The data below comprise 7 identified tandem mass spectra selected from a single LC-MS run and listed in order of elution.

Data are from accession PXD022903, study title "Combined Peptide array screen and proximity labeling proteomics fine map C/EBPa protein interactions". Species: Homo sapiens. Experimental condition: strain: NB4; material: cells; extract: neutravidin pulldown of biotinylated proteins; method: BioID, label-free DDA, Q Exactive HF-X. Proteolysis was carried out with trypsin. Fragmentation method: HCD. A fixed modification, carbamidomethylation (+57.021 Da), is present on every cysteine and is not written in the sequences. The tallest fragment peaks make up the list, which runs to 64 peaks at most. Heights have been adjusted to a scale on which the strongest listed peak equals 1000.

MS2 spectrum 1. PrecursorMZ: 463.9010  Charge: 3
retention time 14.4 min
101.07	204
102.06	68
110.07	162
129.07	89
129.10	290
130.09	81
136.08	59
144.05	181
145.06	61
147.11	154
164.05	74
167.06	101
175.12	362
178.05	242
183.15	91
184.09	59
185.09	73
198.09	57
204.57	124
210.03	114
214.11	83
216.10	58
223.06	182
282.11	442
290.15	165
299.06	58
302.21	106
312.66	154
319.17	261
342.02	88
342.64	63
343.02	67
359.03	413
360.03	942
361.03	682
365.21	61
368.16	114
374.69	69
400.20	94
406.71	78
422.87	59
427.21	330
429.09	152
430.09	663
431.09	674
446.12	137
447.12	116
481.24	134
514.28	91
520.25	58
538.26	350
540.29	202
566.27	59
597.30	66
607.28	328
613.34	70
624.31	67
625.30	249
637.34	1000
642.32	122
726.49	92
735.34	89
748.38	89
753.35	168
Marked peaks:
immonium Q	101.07
immonium H	110.07
y1	175.12
y3^2	214.11
y2	290.15
y5^2	319.17
b3	368.16
y6-17^2	374.69
y3	427.21
b4	481.24
b5-18	520.25
b5	538.26
y4	540.29
a6	597.30
b6-18	607.28
b6	625.30
y5	637.34
b7-18	735.34
y6-17	748.38
b7	753.35
Best match: HE[Methyl]SLGSQPLHDR (confidence 85%) / none of these (confidence 15%)
Precursor neutral mass: 1388.681 Da

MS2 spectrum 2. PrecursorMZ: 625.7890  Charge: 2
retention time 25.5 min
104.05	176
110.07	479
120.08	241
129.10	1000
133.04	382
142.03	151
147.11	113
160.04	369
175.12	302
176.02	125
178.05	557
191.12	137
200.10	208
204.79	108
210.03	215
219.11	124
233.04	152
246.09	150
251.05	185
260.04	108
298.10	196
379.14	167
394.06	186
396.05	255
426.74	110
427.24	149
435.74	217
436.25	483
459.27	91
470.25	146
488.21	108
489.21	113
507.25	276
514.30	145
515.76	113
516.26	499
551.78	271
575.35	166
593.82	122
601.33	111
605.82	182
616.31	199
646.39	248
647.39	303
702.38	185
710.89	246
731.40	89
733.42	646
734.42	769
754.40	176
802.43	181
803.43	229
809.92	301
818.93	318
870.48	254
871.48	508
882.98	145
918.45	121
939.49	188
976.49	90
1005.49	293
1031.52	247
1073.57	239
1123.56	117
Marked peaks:
immonium M	104.05
y1	175.12
b2	246.09
y4	514.30
y5	601.33
y6	702.38
y7	803.43
y8	918.45
y9	1005.49
Best match: MNSDTTSPELR (confidence 90%)
Precursor neutral mass: 1249.563 Da
Termini: one end was not made by the enzyme

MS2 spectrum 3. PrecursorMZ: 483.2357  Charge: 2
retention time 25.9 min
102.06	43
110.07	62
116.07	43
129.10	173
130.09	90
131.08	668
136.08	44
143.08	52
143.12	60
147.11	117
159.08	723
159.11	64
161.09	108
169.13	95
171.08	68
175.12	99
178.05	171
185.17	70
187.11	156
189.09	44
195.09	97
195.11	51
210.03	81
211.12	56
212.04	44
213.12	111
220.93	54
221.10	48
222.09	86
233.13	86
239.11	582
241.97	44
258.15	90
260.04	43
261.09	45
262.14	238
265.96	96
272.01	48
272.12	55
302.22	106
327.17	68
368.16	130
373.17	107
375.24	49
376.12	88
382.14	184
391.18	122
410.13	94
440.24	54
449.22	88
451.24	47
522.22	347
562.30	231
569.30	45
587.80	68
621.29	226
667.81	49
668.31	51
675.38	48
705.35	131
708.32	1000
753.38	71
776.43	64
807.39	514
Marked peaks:
immonium E	102.06
y1-18	129.10
y1-17	130.09
a2	131.08
y1	147.11
b2	159.08
int(VS-28)	159.11
int(VS)	187.11
b3	258.15
int(ME)	261.09
y2	262.14
b4-18	327.17
y3-18	373.17
int(MED)	376.12
y3	391.18
y4	522.22
y5	621.29
y6	708.32
y7	807.39
Best match: SAVSVMEDK (confidence 99%)
Precursor neutral mass: 964.457 Da
Termini: one end was not made by the enzyme

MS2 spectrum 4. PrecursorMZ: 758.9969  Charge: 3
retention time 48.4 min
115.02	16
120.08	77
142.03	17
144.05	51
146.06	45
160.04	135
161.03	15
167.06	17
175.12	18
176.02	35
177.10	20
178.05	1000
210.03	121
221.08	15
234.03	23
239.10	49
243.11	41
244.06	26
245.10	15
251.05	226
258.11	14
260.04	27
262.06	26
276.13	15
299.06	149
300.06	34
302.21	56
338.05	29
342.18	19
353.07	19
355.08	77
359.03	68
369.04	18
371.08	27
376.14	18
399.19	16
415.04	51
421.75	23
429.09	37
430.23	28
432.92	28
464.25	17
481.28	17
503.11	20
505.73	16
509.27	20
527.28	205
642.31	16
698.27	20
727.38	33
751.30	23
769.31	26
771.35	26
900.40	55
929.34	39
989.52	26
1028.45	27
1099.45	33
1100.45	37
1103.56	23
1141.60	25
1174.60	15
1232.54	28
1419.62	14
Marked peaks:
immonium F	120.08
y4	430.23
y9-18^2	505.73
y5-18	509.27
y5	527.28
y6	642.31
b7	698.27
b8-18	751.30
b8	769.31
y7	771.35
y8	900.40
b9	929.34
y9	1028.45
b11	1099.45
b11 M+1	1100.45
y11	1232.54
Best match: GDTHEASACLGFQEEDPPGEK isolated at M+1 (confidence 99%)
Precursor neutral mass: 2273.969 Da (M+1 peak)

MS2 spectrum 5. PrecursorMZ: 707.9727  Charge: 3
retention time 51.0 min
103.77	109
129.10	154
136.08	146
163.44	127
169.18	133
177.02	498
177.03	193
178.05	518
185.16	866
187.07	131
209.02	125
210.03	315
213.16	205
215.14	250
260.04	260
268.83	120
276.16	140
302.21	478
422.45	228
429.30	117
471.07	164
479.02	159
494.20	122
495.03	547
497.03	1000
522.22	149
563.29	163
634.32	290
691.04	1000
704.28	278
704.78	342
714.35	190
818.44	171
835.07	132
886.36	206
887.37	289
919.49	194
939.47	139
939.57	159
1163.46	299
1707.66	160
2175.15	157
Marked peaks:
y1-18	129.10
immonium Y	136.08
a2	185.16
b2	213.16
y2	276.16
y4	522.22
y11^2	704.28
y11^2 M+1	704.78
b8	714.35
y7	886.36
y9	1163.46
Best match: LVGGGESNPM[Oxidation]NYNSYMDEK isolated at M+1 (confidence 90%)
Precursor neutral mass: 2120.896 Da (M+1 peak)

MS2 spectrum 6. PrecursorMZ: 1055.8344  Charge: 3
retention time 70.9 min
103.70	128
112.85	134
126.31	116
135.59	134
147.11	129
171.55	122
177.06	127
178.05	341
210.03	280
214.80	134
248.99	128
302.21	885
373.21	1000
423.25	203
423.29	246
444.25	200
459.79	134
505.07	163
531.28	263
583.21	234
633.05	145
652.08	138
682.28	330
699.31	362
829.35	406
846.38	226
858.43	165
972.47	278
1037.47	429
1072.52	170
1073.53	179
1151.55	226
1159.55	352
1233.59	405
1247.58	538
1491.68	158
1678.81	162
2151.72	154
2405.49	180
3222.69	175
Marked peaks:
y1	147.11
y3	373.21
y4	444.25
y5	531.28
b7-17	583.21
b8-17	682.28
b8	699.31
b9-17	829.35
b9	846.38
y8	858.43
y9	972.47
y10	1073.53
y22^2	1159.55
y12	1247.58
y14-17	1491.68
Best match: GGNGENAVFPSQVNVANNFSSTNAQQSAPEK isolated at M+2 (confidence 90%)
Precursor neutral mass: 3164.481 Da (M+2 peak)

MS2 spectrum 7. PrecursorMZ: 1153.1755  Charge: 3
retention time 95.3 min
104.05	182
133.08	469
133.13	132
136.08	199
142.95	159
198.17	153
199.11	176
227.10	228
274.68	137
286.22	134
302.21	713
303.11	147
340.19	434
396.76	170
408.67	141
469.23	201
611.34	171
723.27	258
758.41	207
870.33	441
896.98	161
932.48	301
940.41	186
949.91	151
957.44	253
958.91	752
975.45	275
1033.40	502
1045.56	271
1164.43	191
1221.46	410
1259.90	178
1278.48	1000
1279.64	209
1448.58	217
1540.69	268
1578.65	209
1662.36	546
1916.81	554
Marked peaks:
immonium M	104.05
immonium Y	136.08
int(PE-28)	199.11
int(PE)	227.10
int(CAA)	303.11
int(PEL)	340.19
int(PELE)	469.23
y5	723.27
y6	870.33
y16-18^2	949.91
b10-18	957.44
y16^2	958.91
b10	975.45
y7	1033.40
y8	1164.43
y9	1221.46
y10	1278.48
y12	1448.58
y16	1916.81
Best match: SMQQGAATTVYCAAVPELEGLGGMYFNNCCR isolated at M+2 (confidence 90%)
Precursor neutral mass: 3456.505 Da (M+2 peak)